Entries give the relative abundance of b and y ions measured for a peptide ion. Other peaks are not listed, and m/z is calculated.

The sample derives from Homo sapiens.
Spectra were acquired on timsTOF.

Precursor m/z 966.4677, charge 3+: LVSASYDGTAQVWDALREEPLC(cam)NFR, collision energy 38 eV
213.160 85 b2+
458.261 30 b5+
621.324 9 b6+
702.856 59 y11++
736.351 64 b7+
760.370 48 y12++
853.409 38 y13++
966.973 43 y15++
1002.491 59 y16++
1053.015 33 y17++
1081.526 100 y18++
1139.039 36 y19++
1220.571 82 y20++
1220.584 36 y9+
1264.087 50 y21++
1299.606 38 y22++
1343.122 80 y23++
1378.664 52 b13+

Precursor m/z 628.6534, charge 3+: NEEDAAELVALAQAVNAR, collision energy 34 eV
246.156 17 y2+
329.685 25 y6++
360.199 19 y3+
373.135 16 b3+
421.746 16 y8++
459.267 39 y4+
488.162 35 b4+
530.305 88 y5+
559.199 4 b5+
630.237 17 b6+
658.363 100 y6+
729.400 94 y7+
759.279 34 b7+
842.484 66 y8+
872.363 54 b8+
885.455 27 y17++
913.521 27 y9+
971.432 21 b9+
1012.590 20 y10+
1042.469 3 b10+
1125.674 22 y11+
1254.716 14 y12+

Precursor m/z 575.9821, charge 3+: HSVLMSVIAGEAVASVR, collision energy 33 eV
361.219 48 y3+
377.699 68 b7++
432.257 31 y4+
531.325 49 y5+
568.291 7 b5+
602.362 36 y6+
655.323 47 b6+
754.392 67 b7+
788.426 100 y8+
859.463 43 y9+
867.476 33 b8+
972.547 18 y10+

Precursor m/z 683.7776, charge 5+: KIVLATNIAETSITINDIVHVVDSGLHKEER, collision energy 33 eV
427.279 56 b8++
462.797 84 b9++
525.376 32 b5+
527.319 100 b10++
561.299 46 y4+
621.359 43 b12++
626.424 36 b6+
634.833 95 y11++
698.358 38 y5+
703.363 40 y12++
740.466 88 b7+
752.897 57 y13++
809.439 77 y14++
853.551 54 b8+
866.952 44 y15++
868.464 20 y7+
923.974 63 y16++
924.588 27 b9+
955.496 38 y8+
980.516 25 y17++
1031.040 49 y18++
1070.522 62 y9+
1131.098 78 y20++
1154.678 31 b11+
1169.591 43 y10+
1268.659 33 y11+

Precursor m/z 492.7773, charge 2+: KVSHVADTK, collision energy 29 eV
248.160 18 y2+
315.203 47 b3+
434.225 50 y4+
452.262 60 b4+
533.293 37 y5+
551.330 26 b5+
670.352 36 y6+
737.394 53 b7+
757.384 100 y7+
838.442 20 b8+
856.452 60 y8+

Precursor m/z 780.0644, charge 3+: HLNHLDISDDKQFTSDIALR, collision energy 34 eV
251.150 43 b2+
359.240 66 y3+
365.193 31 b3+
472.324 61 y4+
580.770 18 b10++
589.830 74 y10++
644.818 68 b11++
647.344 52 y11++
674.383 31 y6+
708.847 86 b12++
730.363 73 b6+
775.431 32 y7+
782.381 55 b13++
843.447 75 b7+
862.429 32 y15++
922.499 30 y8+
930.479 40 b8+
990.477 100 b17++
1044.521 38 y18++
1045.506 69 b9+
1050.558 52 y9+

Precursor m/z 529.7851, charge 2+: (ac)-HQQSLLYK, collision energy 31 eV
310.176 100 y2+
423.260 87 y3+
436.194 34 b3+
523.226 32 b4+
536.344 53 y4+
636.310 68 b5+
749.394 36 b6+
912.457 32 b7+